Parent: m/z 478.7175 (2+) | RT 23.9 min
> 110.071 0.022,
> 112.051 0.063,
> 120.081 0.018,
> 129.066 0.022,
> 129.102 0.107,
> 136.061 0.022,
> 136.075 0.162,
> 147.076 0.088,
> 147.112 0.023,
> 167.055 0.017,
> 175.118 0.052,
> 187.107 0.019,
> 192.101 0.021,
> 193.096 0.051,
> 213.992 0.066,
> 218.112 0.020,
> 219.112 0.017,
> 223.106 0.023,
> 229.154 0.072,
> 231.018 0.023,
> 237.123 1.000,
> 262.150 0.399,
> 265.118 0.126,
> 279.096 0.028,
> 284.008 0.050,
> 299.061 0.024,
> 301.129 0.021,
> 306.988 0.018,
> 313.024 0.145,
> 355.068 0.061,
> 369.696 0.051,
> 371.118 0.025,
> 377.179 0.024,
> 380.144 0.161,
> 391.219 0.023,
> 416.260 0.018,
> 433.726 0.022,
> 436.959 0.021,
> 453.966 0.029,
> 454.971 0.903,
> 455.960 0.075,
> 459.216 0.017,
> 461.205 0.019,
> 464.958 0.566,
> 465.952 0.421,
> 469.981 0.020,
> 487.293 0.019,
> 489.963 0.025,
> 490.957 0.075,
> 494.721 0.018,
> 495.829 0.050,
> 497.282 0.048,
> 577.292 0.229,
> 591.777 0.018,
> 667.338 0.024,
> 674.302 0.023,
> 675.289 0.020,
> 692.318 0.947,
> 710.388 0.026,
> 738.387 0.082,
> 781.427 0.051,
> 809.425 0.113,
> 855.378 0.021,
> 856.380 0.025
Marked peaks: 147.11 is y1; 577.29 is y5; 692.32 is y6; 855.38 is y7; 265.12 is b2; 380.14 is b3; 129.10 is y1-H2O; 674.30 is y6-H2O; 675.29 is y6-NH3; 461.21 is b4-H2O; 237.12 is a2; 136.08 is imm(Y)
Suggested sequence: TYN[Deamidated]VTDDK
Estimated confidence: 80%

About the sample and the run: Taxon: Homo sapiens. Proteins were proteolysed with trypsin. Peptides were fragmented with HCD.